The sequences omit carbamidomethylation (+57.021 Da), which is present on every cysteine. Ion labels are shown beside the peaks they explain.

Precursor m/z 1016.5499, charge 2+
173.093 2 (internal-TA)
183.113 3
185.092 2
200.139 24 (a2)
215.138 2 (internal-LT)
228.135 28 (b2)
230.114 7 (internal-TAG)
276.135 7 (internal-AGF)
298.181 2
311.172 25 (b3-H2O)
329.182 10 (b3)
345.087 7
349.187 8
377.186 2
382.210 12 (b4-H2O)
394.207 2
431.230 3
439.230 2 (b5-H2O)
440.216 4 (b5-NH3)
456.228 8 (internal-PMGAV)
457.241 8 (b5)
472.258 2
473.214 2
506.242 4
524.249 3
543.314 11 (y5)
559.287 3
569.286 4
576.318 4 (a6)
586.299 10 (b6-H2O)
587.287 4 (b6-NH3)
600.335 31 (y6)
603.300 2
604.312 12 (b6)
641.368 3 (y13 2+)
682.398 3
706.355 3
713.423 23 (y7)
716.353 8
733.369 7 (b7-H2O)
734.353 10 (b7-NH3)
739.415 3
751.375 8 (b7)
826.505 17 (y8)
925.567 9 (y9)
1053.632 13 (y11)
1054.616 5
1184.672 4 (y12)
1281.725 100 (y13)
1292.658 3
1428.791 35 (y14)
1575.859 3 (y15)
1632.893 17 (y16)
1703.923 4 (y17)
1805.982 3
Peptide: NLTAGFFPMGAVILGPDLAK
Reliability: secure
Chemical formula: C95H150N22O25S; Theoretical neutral mass: 2031.0863 Da; Explained intensity: 86%; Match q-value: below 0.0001; Protein's organism: Paracoccus denitrificans; Order taken from the database: N1-L2, G10-A11, P16-K20

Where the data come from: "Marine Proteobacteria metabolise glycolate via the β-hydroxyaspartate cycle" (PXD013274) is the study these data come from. Organism(s): Paracoccus denitrificans PD1222. Conditions of this sample: strain: PD1222; material: cells; time: mid-exponential phase; extract: SDS lysate, tryptic peptides (SP3). The peptides result from digestion with trypsin. The spectra were recorded on Q Exactive.